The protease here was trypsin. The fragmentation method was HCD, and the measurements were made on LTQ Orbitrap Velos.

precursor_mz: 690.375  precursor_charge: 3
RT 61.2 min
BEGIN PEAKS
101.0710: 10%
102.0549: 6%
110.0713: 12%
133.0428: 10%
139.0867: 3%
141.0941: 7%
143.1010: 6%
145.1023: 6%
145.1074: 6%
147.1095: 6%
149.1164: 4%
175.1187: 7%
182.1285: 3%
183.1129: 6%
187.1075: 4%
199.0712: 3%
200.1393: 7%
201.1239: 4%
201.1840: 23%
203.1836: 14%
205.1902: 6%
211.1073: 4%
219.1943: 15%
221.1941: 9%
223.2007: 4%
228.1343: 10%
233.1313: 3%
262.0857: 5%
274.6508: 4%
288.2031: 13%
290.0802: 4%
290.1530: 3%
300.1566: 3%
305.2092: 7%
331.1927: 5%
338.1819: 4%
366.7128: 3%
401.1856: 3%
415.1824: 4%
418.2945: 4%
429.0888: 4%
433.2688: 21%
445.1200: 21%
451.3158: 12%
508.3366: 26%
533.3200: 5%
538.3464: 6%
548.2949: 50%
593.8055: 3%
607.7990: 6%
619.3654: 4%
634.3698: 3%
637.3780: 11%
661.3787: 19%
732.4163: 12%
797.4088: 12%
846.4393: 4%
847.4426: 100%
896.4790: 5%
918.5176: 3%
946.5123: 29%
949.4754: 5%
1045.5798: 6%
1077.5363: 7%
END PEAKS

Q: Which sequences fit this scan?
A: [+304.2054]-QDLADVVQVC[+57.0215]EGK[+304.2054] (prob. 0.99)

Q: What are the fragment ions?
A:
Imm-Q	101.0710
Imm-E	102.0549
Imm-C(cam)	133.0428
int. VQ-CO	200.1393
int. VQ	228.1343
int. C[+57.0215]E-CO	262.0857
int. C[+57.0215]E	290.0802
int. DLA	300.1566
intact tag	305.2092
int. DLAD	415.1824
b(1)	433.2688
y(1)	451.3158
y(2)	508.3366
b(2)	548.2949
y(3)-H2O	619.3654
y(3)	637.3780
b(3)	661.3787
b(4)	732.4163
y(4)	797.4088
b(5)	847.4426
y(5)	896.4790
a(6)	918.5176
b(6)	946.5123
b(7)	1045.5798